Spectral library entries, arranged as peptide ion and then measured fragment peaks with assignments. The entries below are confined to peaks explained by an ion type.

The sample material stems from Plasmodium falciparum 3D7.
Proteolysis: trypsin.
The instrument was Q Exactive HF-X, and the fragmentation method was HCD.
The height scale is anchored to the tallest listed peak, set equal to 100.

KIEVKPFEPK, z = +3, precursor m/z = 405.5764
84.082 85 Imm-K-17
86.097 51 Imm-L/I
120.081 11 Imm-F
129.103 100 y1-18
130.087 24 y1-17
147.112 23 y1
226.156 6 y2-18
244.167 35 y2
309.166 6 y5^2+
354.201 7 b3-17
355.197 7 y3-18
371.226 4 b3
374.167 9 internal-PFE
543.809 5 y9^2+
617.330 18 y5
844.488 4 y7
How sure: 99%

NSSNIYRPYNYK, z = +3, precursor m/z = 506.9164
129.103 100 y1-18
136.076 71 Imm-Y
147.113 43 y1
202.083 40 b2
310.175 21 y2
315.167 12 internal-SNI
420.722 13 y6^2+
502.256 39 y7^2+
558.800 17 y8^2+
615.820 23 y9^2+
659.332 13 y10^2+
684.337 26 y5
702.848 13 y11^2+
1003.497 22 y7
1116.575 7 y8
How sure: 99%